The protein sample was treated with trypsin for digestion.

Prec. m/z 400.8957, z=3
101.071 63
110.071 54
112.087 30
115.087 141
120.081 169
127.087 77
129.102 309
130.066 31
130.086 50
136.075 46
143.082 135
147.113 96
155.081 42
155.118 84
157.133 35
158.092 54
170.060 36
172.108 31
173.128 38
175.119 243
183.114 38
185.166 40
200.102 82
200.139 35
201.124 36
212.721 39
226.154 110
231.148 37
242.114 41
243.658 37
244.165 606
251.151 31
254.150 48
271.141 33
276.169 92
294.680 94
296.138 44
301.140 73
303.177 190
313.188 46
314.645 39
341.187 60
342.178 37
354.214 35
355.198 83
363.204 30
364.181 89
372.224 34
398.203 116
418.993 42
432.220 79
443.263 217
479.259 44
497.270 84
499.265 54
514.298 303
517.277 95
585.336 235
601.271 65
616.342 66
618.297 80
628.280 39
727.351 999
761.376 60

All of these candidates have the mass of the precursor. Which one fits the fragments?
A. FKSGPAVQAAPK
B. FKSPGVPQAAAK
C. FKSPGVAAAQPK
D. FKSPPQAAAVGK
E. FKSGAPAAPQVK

The answer is FKSPGVAAAQPK, option C. Matched b and y ion counts: 7 for A, 6 for B, 11 for C, 3 for D and 3 for E.

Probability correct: 99%
Interpreted peaks:
* 147.113 = y1
* 244.165 = y2
* 372.224 = y3
* 443.263 = y4
* 514.298 = y5
* 585.336 = y6
* 276.169 = b2
* 363.204 = b3
* 517.277 = b5
* 616.342 = b6
* 479.259 = b10²⁺
* 129.102 = y1-H2O
* 130.086 = y1-NH3
* 226.154 = y2-H2O
* 354.214 = y3-H2O
* 355.198 = y3-NH3
* 497.270 = y5-NH3
* 499.265 = b5-H2O
* 242.114 = int(SPG)
* 254.150 = int(PGV)
* 271.141 = int(AAQ)
* 313.188 = int(KSP)
* 342.178 = int(AAAQ)
* 101.071 = immonium Q
* 120.081 = immonium F